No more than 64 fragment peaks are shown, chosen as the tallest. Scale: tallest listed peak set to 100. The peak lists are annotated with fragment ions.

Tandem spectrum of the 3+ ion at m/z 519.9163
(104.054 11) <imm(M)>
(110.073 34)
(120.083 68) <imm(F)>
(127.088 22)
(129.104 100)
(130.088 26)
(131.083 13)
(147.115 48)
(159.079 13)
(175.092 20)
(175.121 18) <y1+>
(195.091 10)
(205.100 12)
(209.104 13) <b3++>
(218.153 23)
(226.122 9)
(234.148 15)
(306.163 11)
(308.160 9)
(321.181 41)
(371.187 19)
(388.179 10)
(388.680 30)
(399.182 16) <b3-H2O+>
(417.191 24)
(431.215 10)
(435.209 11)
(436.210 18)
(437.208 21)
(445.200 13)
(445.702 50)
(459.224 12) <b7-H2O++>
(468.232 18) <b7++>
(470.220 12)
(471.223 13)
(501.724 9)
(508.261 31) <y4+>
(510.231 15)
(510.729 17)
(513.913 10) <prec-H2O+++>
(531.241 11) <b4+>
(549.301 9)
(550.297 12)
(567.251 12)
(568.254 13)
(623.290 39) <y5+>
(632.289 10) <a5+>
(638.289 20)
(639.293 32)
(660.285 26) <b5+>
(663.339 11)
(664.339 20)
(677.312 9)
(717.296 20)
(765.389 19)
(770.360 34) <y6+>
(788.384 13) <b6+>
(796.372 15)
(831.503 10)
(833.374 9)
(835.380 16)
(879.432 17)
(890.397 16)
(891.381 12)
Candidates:
#1 MRENEKFDTMTR, 99%
Molecular formula: C63H104N20O22S2 | Monoisotopic mass: 1556.7075 Da | Backbone bonds with an ion: 7 of 11 | Measured neutral mass: 1556.727 Da | Residues the ladder does not order: M1-E3, T9-T11

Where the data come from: Sample details: material: bacterial cells; medium: meat simulation medium; time: exponential growth phase. Enzymatic digestion was performed using trypsin. Acquired on Q Exactive HF-X with HCD.